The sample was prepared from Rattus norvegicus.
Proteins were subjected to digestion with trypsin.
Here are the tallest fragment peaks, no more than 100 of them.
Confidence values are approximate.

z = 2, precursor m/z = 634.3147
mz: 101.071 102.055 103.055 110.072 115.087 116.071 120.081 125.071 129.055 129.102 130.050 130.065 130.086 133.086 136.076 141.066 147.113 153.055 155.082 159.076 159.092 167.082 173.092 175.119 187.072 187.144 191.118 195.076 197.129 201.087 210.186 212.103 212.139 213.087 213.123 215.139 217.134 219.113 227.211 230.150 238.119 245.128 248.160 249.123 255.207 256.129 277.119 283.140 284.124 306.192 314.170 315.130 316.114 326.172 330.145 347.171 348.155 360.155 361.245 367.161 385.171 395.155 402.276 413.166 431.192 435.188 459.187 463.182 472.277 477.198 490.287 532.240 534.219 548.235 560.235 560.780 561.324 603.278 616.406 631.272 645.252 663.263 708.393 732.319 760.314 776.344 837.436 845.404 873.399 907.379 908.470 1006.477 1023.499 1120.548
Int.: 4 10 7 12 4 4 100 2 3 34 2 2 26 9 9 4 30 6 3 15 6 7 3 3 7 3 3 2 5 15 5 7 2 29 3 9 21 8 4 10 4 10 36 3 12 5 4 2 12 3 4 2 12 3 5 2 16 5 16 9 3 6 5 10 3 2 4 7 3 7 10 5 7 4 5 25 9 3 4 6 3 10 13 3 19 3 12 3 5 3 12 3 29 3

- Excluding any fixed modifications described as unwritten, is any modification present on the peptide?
  Yes. Present: deamidation on N3.

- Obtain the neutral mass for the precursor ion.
  M = (m/z − 1.00728) × 2 = 1266.615 Da.

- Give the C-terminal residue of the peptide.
  K (lysine).

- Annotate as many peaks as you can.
  m/z 147.11: y1 +K
m/z 248.16: y2 +T
m/z 361.25: y3 +I
m/z 490.29: y4 +E
m/z 561.32: y5 +A
m/z 708.39: y6 +F
m/z 837.44: y7 +E
m/z 908.47: y8 +A
m/z 1023.50: y9 +N(deam)
m/z 1120.55: y10 +P
m/z 560.78: y10++
m/z 245.13: b2 +FP
m/z 360.16: b3 +N(deam)
m/z 431.19: b4 +A
m/z 560.24: b5 +E
m/z 907.38: b8 +FAE
m/z 129.10: y1-H2O
m/z 130.09: y1-NH3
m/z 230.15: y2-H2O
m/z 472.28: y4-H2O
m/z 1006.48: y9-NH3
m/z 217.13: a2
m/z 532.24: a5
m/z 159.08: int N(deam)A-CO
m/z 173.09: int AE-CO
m/z 187.07: int N(deam)A
m/z 187.14: int IT-CO
m/z 191.12: int FA-CO
m/z 197.13: int IT-H2O
m/z 201.09: int AE
m/z 213.09: int PN(deam)
m/z 215.14: int IT
m/z 219.11: int FA
m/z 249.12: int EF-CO
m/z 277.12: int EF
m/z 284.12: int PN(deam)A
m/z 314.17: int AEI
m/z 316.11: int N(deam)AE
m/z 330.15: int AEF-H2O
m/z 348.16: int AEF
m/z 413.17: int PN(deam)AE
m/z 463.18: int N(deam)AEF
m/z 477.20: int EFAE
m/z 631.27: int PN(deam)AEFA
m/z 102.06: immonium E
m/z 120.08: immonium F

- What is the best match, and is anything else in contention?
  1. FPN(deam)AEFAEITK	99%

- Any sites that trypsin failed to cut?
  Zero.

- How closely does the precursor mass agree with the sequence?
  The m/z should be 634.3139 in theory, so the error is +1.3 ppm.

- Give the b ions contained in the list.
  b2, b3, b4, b5 and b8.